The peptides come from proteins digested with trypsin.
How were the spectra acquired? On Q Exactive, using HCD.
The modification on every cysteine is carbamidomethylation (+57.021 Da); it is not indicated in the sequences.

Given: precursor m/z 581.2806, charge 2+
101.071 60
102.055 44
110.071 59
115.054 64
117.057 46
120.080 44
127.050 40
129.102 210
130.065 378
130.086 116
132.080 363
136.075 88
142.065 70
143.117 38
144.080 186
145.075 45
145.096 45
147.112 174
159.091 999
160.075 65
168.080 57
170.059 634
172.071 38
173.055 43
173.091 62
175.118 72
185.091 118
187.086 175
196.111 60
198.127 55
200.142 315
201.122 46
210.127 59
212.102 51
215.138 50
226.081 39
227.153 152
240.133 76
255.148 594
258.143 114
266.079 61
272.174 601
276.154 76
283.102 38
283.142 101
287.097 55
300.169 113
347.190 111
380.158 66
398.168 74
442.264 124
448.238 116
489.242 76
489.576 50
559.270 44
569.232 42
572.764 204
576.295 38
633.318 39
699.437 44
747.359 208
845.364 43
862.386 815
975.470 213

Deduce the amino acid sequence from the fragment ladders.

With m/z 581.2806 and charge 2+, the precursor has a neutral mass of 1160.547 Da.

With water plus a proton (19.018) as the starting point, the y ladder from the C-terminus reads:
y1 147.112: +128.094 = K
y2 276.154: +129.042 = E
y3 347.190: +71.036 = A
y4 448.238: +101.048 = T
y5 576.295: +128.057 = Q
y7 747.359: +171.064 = a gap (could be G + N, in either order)
y8 862.386: +115.027 = D
y9 975.470: +113.084 = L/I
Intact peptide (MH+) less the final y ion: 186.08 = W

Together the steps give WLD[gap 171.064]QTAEK, with each open stretch written as its mass. I and L are not distinguished.

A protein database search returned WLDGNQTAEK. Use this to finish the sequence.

GN accounts for the 171.064 gap (calc. 171.064).
Total: 1160.546 Da calculated, 1160.547 Da from the precursor.

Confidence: confident
Ion assignments:
* 101.071 = imm. Q
* 102.055 = imm. E
* 129.102 = y1-H2O
* 130.086 = y1-NH3
* 145.096 = internal-TA-CO
* 147.112 = y1
* 159.091 = imm. W
* 172.071 = internal-GN
* 173.055 = internal-DG
* 173.091 = internal-TA
* 258.143 = y2-H2O
* 272.174 = a2
* 276.154 = y2
* 287.097 = internal-DGN
* 300.169 = b2
* 347.190 = y3
* 448.238 = y4
* 559.270 = y5-NH3
* 569.232 = b5-NH3
* 572.764 = prec-NH3++
* 576.295 = y5
* 747.359 = y7
* 845.364 = y8-NH3
* 862.386 = y8
* 975.470 = y9